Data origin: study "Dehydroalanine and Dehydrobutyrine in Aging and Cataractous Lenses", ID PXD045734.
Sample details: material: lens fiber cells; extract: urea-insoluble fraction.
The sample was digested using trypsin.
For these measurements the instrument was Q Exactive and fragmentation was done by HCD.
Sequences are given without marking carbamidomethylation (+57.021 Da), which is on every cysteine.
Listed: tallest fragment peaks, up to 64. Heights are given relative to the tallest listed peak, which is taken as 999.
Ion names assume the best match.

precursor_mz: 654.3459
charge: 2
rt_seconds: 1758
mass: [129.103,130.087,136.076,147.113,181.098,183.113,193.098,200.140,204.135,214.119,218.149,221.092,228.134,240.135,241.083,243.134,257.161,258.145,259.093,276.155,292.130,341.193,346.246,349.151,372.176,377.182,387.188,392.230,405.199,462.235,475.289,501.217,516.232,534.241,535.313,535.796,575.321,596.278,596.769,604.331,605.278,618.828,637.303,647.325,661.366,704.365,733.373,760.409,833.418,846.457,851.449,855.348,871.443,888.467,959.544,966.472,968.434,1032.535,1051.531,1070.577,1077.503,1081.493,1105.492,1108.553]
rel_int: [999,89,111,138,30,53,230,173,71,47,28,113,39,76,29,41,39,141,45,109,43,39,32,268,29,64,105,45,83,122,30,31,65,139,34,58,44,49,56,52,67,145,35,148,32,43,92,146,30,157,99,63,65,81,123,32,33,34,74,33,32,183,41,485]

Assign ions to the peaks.
- 147.113: y1
- 276.155: y2
- 405.199: y3
- 534.241: y4
- 647.325: y5
- 760.409: y6
- 888.467: y7
- 1051.531: y8
- 1108.553: y9
- 618.828: y10²⁺
- 200.140: b2
- 257.161: b3
- 661.366: b6
- 1032.535: b9
- 129.103: y1-H2O
- 130.087: y1-NH3
- 258.145: y2-H2O
- 387.188: y3-H2O
- 516.232: y4-H2O
- 871.443: y7-NH3
- 183.113: b2-NH3
- 240.135: b3-NH3
- 193.098: internal GY-CO
- 221.092: internal GY
- 241.083: internal EE-H2O
- 243.134: internal LE
- 259.093: internal EE
- 292.130: internal YQ
- 349.151: internal GYQ
- 372.176: internal LEE
- 462.235: internal GYQL
- 501.217: internal LEEE
- 136.076: imm Y

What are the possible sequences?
{"AKGYQLLEEEK": "firm, 99%"}

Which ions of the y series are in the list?
y1, y2, y3, y4, y5, y6, y7, y8, y9 and y10.